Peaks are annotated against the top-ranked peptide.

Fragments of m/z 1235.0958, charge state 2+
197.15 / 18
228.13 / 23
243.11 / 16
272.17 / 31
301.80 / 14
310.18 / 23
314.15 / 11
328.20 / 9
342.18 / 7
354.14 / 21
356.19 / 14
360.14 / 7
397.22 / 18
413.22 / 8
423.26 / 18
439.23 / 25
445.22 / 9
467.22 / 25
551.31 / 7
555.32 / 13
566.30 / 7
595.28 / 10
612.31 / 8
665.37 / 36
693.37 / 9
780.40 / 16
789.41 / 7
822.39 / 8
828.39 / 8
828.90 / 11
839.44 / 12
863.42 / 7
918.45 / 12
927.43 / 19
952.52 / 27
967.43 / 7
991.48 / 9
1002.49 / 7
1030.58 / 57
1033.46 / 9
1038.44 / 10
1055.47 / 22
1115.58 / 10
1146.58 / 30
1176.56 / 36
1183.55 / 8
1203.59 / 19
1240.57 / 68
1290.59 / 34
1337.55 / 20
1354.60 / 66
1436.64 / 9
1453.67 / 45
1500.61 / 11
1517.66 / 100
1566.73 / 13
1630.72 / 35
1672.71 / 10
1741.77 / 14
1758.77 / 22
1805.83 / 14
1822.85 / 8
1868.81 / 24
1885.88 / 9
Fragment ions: 310.18 is y2+ | 423.26 is y3+ | 551.31 is y4+ | 665.37 is y5+ | 780.40 is y6+ | 927.43 is y7+ | 1055.47 is y8+ | 1183.55 is y9+ | 1240.57 is y10+ | 1354.60 is y11+ | 1517.66 is y12+ | 1630.72 is y13+ | 228.13 is b2+ | 413.22 is b4+ | 839.44 is b8+ | 952.52 is b9+ | 1115.58 is b10+ | 1038.44 is y8-NH3+ | 1453.67 is y12-CH4SO+ | 1741.77 is y14-NH3+ | 991.48 is y16-H2O++ | 1176.56 is y20-H2O++ | 566.30 is b6-NH3+ | 693.37 is b7-H2O+ | 243.11 is internal NQ | 314.15 is internal QGQ | 356.19 is internal NQL
Top candidate: VQGQGIQQLYNGQQM[Oxidation]DNQLYK (high)
PTMs: oxidation on M15; Monoisotopic mass: 2468.1754 Da; Intensity explained: 54%; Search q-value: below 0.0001; Species: Sordaria macrospora; Order not fixed by the main ion series: V1-Q2, G3-Q4, G5-Q8, Y20-K21

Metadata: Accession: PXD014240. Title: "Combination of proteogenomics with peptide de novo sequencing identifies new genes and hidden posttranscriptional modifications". The sample was prepared from Sordaria macrospora. The sample: strain: R19027 (wild type); genotype: wild type; genome: PRJNA391581; material: mycelium; time: 7 days; medium: BMM liquid medium; method: trypsin digestion, pH 8. The proteins had been digested by trypsin.